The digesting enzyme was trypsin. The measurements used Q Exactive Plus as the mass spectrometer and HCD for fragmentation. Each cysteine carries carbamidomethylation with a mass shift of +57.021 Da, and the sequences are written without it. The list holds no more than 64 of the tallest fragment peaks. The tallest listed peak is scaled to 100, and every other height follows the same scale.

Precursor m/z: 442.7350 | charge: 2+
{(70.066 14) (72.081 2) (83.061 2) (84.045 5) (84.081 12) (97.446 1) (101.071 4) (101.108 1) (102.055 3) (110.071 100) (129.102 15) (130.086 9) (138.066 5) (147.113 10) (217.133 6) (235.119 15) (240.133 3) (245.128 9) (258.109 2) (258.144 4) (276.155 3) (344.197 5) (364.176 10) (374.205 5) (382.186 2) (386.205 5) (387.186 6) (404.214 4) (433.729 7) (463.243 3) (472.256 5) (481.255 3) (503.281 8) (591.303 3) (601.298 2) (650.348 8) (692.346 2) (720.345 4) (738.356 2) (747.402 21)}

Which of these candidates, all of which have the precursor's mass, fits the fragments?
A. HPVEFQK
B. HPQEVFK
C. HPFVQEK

HPFVQEK (C). The number of matched b and y ions is 6 for A, 6 for B and 11 for C.

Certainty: 0.99
What each peak is:
* 70.066 = imm. P
* 72.081 = imm. V
* 84.045 = imm. E-H2O
* 84.081 = imm. K-NH3
* 101.071 = imm. Q
* 101.108 = imm. K
* 102.055 = imm. E
* 110.071 = imm. H
* 129.102 = y(1)-H2O
* 130.086 = y(1)-NH3
* 147.113 = y(1)
* 217.133 = internal PF-CO
* 235.119 = b(2)
* 245.128 = internal PF
* 258.109 = internal QE
* 258.144 = y(2)-H2O
* 276.155 = y(2)
* 344.197 = internal PFV
* 364.176 = b(3)-H2O
* 374.205 = y(6)++
* 382.186 = b(3)
* 386.205 = y(3)-H2O
* 387.186 = y(3)-NH3
* 404.214 = y(3)
* 433.729 = p-H2O++
* 463.243 = b(4)-H2O
* 472.256 = internal PFVQ
* 481.255 = b(4)
* 503.281 = y(4)
* 591.303 = b(5)-H2O
* 601.298 = internal PFVQE
* 650.348 = y(5)
* 720.345 = b(6)-H2O
* 738.356 = b(6)
* 747.402 = y(6)